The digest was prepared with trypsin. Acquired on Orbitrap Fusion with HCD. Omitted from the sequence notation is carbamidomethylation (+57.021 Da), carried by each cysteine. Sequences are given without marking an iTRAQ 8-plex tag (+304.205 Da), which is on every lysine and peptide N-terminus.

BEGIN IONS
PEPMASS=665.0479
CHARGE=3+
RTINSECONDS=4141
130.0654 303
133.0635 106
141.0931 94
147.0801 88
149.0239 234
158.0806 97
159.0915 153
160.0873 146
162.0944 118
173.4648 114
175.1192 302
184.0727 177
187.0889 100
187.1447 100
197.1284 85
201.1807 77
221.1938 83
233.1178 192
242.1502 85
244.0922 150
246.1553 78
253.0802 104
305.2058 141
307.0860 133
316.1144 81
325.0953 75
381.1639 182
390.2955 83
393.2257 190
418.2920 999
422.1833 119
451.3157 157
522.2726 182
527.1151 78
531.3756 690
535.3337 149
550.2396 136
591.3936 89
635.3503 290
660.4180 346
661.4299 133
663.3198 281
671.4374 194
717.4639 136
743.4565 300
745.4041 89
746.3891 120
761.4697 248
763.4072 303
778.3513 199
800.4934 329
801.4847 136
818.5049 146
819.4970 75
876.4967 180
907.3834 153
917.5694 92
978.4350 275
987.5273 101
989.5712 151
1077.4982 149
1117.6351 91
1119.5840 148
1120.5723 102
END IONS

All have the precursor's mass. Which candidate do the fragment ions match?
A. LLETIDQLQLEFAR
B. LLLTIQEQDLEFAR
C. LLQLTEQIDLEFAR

A, peptide LLETIDQLQLEFAR. b and y ions matched: 14 for A, 7 for B and 8 for C.

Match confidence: 99%
Marked peaks:
175.1192	y1 +R
246.1553	y2 +A
393.2257	y3 +F
522.2726	y4 +E
635.3503	y5 +L
763.4072	y6 +Q
876.4967	y7 +L
1119.5840	y9 +DQ
418.2920	b1 +L
531.3756	b2 +L
660.4180	b3 +E
761.4697	b4 +T
989.5712	b6 +ID
1117.6351	b7 +Q
745.4041	y6-H2O
746.3891	y6-NH3
987.5273	y8-NH3
743.4565	b4-H2O
390.2955	a1
242.1502	internal QL
244.0922	internal DQ